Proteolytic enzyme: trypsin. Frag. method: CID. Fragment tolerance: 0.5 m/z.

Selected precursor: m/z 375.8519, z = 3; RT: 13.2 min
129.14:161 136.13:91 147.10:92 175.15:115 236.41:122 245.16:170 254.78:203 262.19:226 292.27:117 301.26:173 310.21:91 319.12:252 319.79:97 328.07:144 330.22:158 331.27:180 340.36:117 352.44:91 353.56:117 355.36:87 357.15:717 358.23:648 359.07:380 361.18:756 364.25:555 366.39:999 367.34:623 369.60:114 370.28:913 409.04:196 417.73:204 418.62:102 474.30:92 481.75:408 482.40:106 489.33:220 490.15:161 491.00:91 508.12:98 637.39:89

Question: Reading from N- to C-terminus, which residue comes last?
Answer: K = lysine.

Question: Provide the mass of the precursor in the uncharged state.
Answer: 1124.534 Da, i.e. (m/z − 1.00728) × 3.

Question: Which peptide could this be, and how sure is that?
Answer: YKTDEQVDK
Posterior probability: 99%

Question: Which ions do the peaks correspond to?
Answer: {"370.28": "prec-H2O^3+", "361.18": "y_3", "481.75": "y_8^2+", "319.12": "b_5^2+", "262.19": "y_2", "489.33": "y_4", "417.73": "y_7^2+", "254.78": "b_4^2+", "245.16": "y_4^2+ or y_2-NH3", "129.14": "y_1-H2O", "292.27": "b_2", "508.12": "b_4", "147.10": "y_1", "136.13": "immonium Y", "637.39": "b_5"}